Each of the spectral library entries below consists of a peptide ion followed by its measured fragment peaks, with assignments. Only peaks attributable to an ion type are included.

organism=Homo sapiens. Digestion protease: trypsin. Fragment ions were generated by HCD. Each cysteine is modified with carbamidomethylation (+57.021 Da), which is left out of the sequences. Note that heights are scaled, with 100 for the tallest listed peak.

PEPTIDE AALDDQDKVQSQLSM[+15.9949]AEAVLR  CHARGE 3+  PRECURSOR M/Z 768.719
101.071[18] [Q immonium]
102.054[17] [E immonium]
115.087[23] [a2]
143.081[31] [b2]
229.119[25] [int LD]
587.351[22] [y5]
658.389[35] [y6]
805.424[21] [y7]
828.458[37] [y8-CH4SO]
845.946[15] [y15^2]
892.455[100] [y8]
956.472[20] [b9]
967.468[27] [y17^2]
1005.551[40] [y9]
1016.481[23] [y18-NH3^2]
1025.009[50] [y18^2]
1067.509[16] [b10-NH3]
1081.537[34] [y19^2]
1084.525[23] [b10]
1156.632[15] [y11-CH4SO]
Assignment confidence: confident, 99%

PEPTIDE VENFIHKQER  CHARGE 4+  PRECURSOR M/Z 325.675
102.055[27] [E immonium]
110.071[37] [H immonium]
120.081[48] [F immonium]
175.119[13] [y1]
201.122[9] [a2]
229.117[6] [b2]
234.124[13] [int NF-CO]
251.150[6] [int IH]
262.119[6] [int NF]
266.161[9] [int HK]
280.661[10] [y4^2]
304.161[12] [y2]
340.675[6] [y5-NH3^2]
343.161[8] [b3]
349.190[100] [y5^2]
405.732[23] [y6^2]
432.220[28] [y3]
479.266[28] [y7^2]
527.775[16] [y8-NH3^2]
536.286[20] [y8^2]
560.314[35] [y4]
697.373[21] [y5]
Assignment confidence: confident, 99%

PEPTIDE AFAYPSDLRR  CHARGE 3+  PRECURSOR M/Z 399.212
120.081[100] [F immonium]
136.076[43] [Y immonium]
175.119[26] [y1]
191.118[77] [a2]
207.113[41] [int AY-CO]
219.113[28] [b2]
222.656[31] [y3^2]
235.108[5] [int AY]
280.170[14] [y4^2]
290.150[5] [b3]
300.120[9] [int PSD]
323.685[6] [y5^2]
363.209[6] [y6-H2O^2]
363.701[10] [y6-NH3^2]
372.212[82] [y6^2]
427.278[4] [y3-NH3]
444.305[14] [y3]
453.744[35] [y7^2]
489.263[58] [y8^2]
559.330[3] [y4]
562.797[12] [y9^2]
569.306[8] [int PSDLR]
629.339[4] [y5-NH3]
646.369[5] [y5]
725.406[9] [y6-H2O]
726.397[11] [y6-NH3]
743.419[15] [y6]
Assignment confidence: confident, 99%

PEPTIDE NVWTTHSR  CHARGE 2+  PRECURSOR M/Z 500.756
110.073[5] [H immonium]
158.094[2] [y1-NH3]
159.093[28] [W immonium]
175.120[15] [y1]
186.125[86] [a2]
214.120[17] [b2]
239.115[2] [int TH]
262.154[7] [y2]
288.137[2] [int WT]
385.193[2] [y6-H2O^2]
385.686[31] [y6-NH3^2]
394.198[11] [y6^2]
399.213[9] [y3]
400.202[6] [b3]
483.237[2] [b4-H2O]
583.295[3] [y5-H2O]
601.310[52] [y5]
769.379[8] [y6-H2O]
787.391[100] [y6]
Assignment confidence: confident, 98%

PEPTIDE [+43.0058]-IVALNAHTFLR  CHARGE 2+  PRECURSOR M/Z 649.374
110.071[12] [H immonium]
120.081[5] [F immonium]
129.102[100] [a1]
143.118[5] [int VA-CO]
157.097[78] [b1]
157.134[11] [int AL-CO]
158.092[5] [y1-NH3]
171.113[8] [int VA]
175.119[27] [y1]
185.129[5] [int AL]
209.103[4] [int AH]
228.134[6] [int LN]
228.171[5] [a2]
239.114[5] [int HT]
256.166[98] [b2]
271.177[4] [y2-NH3]
284.197[9] [int VAL]
288.203[5] [y2]
299.172[7] [int ALN]
323.147[5] [int NAH]
327.203[40] [b3]
424.194[4] [int NAHT]
435.272[9] [y3]
536.320[24] [y4]
656.351[6] [y5-NH3]
673.380[32] [y5]
744.416[30] [y6]
841.433[9] [y7-NH3]
858.460[64] [y7]
954.518[6] [y8-NH3]
971.543[40] [y8]
1025.556[7] [y9-NH3]
1042.581[54] [y9]
1141.649[13] [y10]
Assignment confidence: confident, 99%